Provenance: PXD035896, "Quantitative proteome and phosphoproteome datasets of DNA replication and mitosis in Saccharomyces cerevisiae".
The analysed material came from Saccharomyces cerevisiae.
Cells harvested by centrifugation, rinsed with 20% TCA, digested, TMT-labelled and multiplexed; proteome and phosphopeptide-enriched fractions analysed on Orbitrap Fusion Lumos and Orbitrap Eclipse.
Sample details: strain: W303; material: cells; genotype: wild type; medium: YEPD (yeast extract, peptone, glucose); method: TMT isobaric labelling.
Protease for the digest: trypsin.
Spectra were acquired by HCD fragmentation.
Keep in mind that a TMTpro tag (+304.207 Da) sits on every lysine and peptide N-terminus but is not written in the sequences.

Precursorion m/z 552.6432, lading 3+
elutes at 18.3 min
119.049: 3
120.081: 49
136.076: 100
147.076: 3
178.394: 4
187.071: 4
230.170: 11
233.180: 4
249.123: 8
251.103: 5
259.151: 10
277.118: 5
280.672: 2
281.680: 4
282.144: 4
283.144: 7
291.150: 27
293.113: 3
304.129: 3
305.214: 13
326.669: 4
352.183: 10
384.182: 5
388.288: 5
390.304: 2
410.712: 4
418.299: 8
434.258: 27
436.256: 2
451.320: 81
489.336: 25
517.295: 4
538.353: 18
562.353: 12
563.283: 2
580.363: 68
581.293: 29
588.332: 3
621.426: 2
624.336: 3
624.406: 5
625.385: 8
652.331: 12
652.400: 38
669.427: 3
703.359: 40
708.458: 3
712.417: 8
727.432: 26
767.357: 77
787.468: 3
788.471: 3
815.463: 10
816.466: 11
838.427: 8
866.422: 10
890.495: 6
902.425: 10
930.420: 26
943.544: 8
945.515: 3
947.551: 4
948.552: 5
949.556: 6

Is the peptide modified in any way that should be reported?
The answer is no.

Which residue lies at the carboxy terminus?
The residue is lysine (K).

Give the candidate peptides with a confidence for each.
LAYYESSSK
Conf.: near certain

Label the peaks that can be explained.
imm. Y 136.076
whole tag 305.214
a1 390.304
b1 418.299
y1 451.320
b2 489.336
y2 538.353
a3 624.406
y3 625.385
b3 652.400
y4 712.417
a4 787.468
b4 815.463
Probable co-eluting peptide: EM(+15.99)ADYFEK (3+), giving y2 580.363, b2 581.293, b3 652.331, y3 727.432, b4 767.357, y4 890.495, b5 930.420